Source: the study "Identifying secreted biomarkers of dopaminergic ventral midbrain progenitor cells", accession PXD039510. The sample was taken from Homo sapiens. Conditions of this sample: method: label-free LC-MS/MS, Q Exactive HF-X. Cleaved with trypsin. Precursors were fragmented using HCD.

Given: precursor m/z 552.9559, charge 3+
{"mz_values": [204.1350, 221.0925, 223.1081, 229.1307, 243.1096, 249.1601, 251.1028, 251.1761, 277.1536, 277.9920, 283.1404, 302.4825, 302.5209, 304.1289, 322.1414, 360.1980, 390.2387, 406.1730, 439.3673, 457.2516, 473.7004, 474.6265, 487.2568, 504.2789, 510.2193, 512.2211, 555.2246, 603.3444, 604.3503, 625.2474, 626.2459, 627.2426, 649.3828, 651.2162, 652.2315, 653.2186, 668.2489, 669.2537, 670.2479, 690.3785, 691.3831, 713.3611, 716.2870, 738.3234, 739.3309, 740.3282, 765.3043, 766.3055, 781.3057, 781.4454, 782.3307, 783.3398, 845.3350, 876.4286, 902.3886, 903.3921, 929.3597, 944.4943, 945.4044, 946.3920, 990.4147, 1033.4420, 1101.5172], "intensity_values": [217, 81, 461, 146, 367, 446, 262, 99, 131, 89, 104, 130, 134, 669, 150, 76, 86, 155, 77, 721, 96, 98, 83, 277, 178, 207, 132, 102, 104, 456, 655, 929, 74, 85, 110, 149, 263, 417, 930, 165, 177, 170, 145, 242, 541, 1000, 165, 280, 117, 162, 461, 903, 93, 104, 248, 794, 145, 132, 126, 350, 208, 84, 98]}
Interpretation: YGELLHYPQVPGGAR [good, 90%]
Precursor mass error: +2.3 ppm; Protein: FRAS1-related extracellular matrix protein 2 (FREM2, Q5SZK8); Location: 230-244; Organism: Homo sapiens; Measured neutral mass: 1655.846 Da; Order not shown by the fragments: Y1-G2, E3-H6, P8-V10, G12-R15
Peak identities:
| m/z | ion |
|---|---|
| 360.1980 | y4 |
| 457.2516 | y5 |
| 229.1307 | y5^2+ |
| 944.4943 | y9 |
| 221.0925 | b2 |
| 713.3611 | b6 |
| 876.4286 | b7 |
| 322.1414 | a3 |